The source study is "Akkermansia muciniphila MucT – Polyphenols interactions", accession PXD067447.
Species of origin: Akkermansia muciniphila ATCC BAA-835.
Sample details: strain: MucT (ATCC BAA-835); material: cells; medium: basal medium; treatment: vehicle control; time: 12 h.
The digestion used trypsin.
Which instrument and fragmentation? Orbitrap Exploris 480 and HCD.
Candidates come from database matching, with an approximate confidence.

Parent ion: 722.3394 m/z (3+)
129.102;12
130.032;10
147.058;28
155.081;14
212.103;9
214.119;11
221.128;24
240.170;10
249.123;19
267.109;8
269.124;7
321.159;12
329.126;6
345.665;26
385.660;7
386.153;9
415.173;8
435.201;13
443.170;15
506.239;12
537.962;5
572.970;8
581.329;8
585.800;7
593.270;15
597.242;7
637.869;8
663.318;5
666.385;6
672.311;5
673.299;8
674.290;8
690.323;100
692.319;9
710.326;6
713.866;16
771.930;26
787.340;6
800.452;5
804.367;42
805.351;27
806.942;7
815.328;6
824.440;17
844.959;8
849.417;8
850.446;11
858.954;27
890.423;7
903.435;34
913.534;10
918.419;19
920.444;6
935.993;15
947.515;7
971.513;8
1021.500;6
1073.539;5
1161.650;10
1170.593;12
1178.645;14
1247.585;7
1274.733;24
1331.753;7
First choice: RGEEMAMLPETASVNDC[Propionamide]LK
Confidence: 35%
Competing matches: none
Measured neutral mass: 2163.996 Da
Peak annotations: 903.435 = y8-NH3, 918.419 = b8, 129.102 = y1-H2O, 849.417 = y7, 674.290 = b6, 1247.585 = y11, 890.423 = a8, 920.444 = y8, 1021.500 = y9, 663.318 = y5